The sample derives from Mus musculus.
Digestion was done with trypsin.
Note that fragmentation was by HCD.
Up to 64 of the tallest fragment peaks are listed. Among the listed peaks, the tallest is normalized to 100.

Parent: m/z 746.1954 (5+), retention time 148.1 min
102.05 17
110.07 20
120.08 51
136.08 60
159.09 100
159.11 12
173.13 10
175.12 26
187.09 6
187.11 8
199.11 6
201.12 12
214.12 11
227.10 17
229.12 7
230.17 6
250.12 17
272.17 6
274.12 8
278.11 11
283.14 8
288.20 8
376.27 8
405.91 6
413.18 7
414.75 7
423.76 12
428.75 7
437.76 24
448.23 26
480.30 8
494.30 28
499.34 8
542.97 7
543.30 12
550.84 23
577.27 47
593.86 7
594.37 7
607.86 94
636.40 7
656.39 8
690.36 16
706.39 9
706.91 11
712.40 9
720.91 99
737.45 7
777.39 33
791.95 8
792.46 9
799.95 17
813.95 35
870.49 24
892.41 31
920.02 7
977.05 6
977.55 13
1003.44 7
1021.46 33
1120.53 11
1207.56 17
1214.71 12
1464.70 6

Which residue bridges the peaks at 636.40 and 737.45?
Between the peaks lies a gap of 101.05, matching threonine (T), for which the residue mass is 101.05.

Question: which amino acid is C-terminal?
Arginine (R)

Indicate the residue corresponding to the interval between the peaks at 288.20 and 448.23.
A residue mass of 160.03, that of cysteine (C) with carbamidomethylation, matches the observed gap of 160.03.

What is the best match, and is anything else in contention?
(tmt)-AVVHTHLLNPEWLVNYFGSLSVEDSLEC(cam)LR, 0.90

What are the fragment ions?
imm(W) at 159.09; b11++ at 720.91; b9++ at 607.86; imm(Y) at 136.08; imm(F) at 120.08; y4 at 577.27; b12++ at 813.95; y6 at 777.39; y8 at 1021.46; y7 at 892.41; b7++ at 494.30; y3 at 448.23; y1 at 175.12; b13++ at 870.49; b6++ at 437.76; b8++ at 550.84; imm(H) at 110.07; internal-NY-CO at 250.12; imm(E) at 102.05; y10 at 1207.56; internal-PE at 227.10; y5 at 690.36; b15++ isotope at 977.55; internal-SL at 201.12; internal-SV-CO at 159.11; b9 at 1214.71; b12+++ isotope at 543.30; internal-NY at 278.11; y9 at 1120.53; internal-VN at 214.12; internal-SL-CO at 173.13; b11-NH3++ at 712.40; b3 at 499.34; y2 at 288.20; b10++ at 656.39; internal-SV at 187.11; b14++ at 920.02; internal-PEW at 413.18; b4 at 636.40; b5 at 737.45; b6-H2O++ at 428.75; b12+++ at 542.97; internal-VE at 229.12; y8-H2O at 1003.44; y13 at 1464.70; b15++ at 977.05; whole tag at 230.17; internal-PE-CO at 199.11

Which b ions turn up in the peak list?
b3, b4, b5, b6, b7, b8, b9, b10, b11, b12, b13, b14 and b15.

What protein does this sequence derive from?
Clathrin heavy chain 1 (Cltc, Q68FD5), residues 639 to 668 (other genes whose proteins hold it: 1).